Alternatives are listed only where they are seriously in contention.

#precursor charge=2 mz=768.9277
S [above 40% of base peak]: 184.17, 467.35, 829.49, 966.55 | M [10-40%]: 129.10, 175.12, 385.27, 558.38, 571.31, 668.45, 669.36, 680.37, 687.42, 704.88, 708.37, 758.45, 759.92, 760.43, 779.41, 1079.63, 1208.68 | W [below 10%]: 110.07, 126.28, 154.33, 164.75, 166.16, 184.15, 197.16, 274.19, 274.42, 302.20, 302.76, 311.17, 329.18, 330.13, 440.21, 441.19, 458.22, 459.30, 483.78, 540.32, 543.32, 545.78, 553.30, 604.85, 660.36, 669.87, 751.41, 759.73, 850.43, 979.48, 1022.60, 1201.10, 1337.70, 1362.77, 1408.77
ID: KAEELHAAEVK[+57.0215]VR
Estimated probability: 0.90
Error: -0.7 ppm
Cleavages seen: 12 of 12
Neutral mass: 1535.841 Da
Peaks accounted for: H immonium = 110.07; y1 = 175.12; y2 = 274.19; b3-H2O = 311.17; b3 = 329.18; int AEE = 330.13; b4-H2O = 440.21; b4-NH3 = 441.19; b4 = 458.22; y3 = 459.30; y8^2 = 483.78; y9^2 = 540.32; a5 = 543.32; b5-H2O = 553.30; y4 = 558.38; b5 = 571.31; y10^2 = 604.85; y11-H2O^2 = 660.36; y11^2 = 669.36; a6 = 680.37; y5 = 687.42; y12^2 = 704.88; b6 = 708.37; a7 = 751.41; y6 = 758.45; p-H2O^2 = 759.92; p-NH3^2 = 760.43; b7 = 779.41; y7 = 829.49; b8 = 850.43; y8 = 966.55; b9 = 979.48; y9 = 1079.63; y10 = 1208.68; y11 = 1337.70; y12 = 1408.77

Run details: Organism of origin: Drosophila melanogaster. Peptides were generated by digestion with trypsin. MS instrument: Q Exactive HF | fragmentation: HCD.